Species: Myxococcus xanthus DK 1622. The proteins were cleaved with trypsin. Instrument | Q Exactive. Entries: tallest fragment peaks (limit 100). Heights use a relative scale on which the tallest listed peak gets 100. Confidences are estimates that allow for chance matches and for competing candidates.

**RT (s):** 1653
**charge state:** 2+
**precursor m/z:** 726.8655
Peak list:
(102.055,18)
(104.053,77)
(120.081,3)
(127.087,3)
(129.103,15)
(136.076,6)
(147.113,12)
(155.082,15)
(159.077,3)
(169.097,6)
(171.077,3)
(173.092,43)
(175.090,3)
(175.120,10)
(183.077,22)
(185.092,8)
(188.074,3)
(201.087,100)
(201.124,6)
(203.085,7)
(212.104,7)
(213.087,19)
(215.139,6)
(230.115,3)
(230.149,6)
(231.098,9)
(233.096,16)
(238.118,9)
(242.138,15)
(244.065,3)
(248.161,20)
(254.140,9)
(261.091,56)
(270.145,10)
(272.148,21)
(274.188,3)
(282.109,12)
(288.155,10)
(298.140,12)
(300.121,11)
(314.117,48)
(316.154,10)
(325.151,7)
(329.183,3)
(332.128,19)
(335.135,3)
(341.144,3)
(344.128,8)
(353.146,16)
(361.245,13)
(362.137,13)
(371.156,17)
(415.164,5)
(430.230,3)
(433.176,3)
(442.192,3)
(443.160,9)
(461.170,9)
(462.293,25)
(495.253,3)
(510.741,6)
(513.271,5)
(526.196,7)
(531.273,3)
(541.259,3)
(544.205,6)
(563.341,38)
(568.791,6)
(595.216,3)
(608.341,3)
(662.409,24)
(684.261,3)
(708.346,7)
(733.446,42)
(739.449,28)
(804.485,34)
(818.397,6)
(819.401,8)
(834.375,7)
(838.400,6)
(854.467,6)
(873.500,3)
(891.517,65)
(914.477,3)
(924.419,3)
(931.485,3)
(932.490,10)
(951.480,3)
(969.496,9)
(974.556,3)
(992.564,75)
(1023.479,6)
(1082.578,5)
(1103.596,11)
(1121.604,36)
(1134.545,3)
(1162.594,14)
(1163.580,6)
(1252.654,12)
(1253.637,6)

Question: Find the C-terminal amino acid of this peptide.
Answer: Lysine (K).

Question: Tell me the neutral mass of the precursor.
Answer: In daltons, 1451.716, from (m/z − 1.00728) × 2.

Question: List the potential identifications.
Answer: EAMETSAAVTTLTK (99%)

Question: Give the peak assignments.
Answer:
b2: 201.09
M immonium: 104.05
y10: 992.56
y9: 891.52
int. ME: 261.09
b3-H2O: 314.12
a2: 173.09
y7: 733.45
y5: 563.34
y11: 1121.60
y8: 804.49
y4: 462.29
y6: 662.41
b2-H2O: 183.08
y2: 248.16
b3: 332.13
int. ET-H2O: 213.09
a1: 102.06
int. ME-CO: 233.10
y1-H2O: 129.10
int. MET: 362.14
y3: 361.25
y12: 1252.65
y1: 147.11
y11-H2O: 1103.60
b4: 461.17
b4-H2O: 443.16
int. ET: 231.10
int. MET-H2O: 344.13
int. AM: 203.09
int. SAA-H2O: 212.10
int. VT: 201.12
int. TL: 215.14
y2-H2O: 230.15
b5-H2O: 544.21
y9-H2O: 873.50
int. AM-CO: 175.09
int. SA: 159.08
a4: 433.18
int. SAAV: 329.18
y10-H2O: 974.56
int. SAA: 230.12

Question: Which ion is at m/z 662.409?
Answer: Identity of m/z 662.409: y6 - the last 6 residues (VTTLTK), charge 1+.

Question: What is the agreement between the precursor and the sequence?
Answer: Calculated m/z 726.8662 implies an error of -0.9 ppm.

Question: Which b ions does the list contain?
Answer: b2, b3 and b4.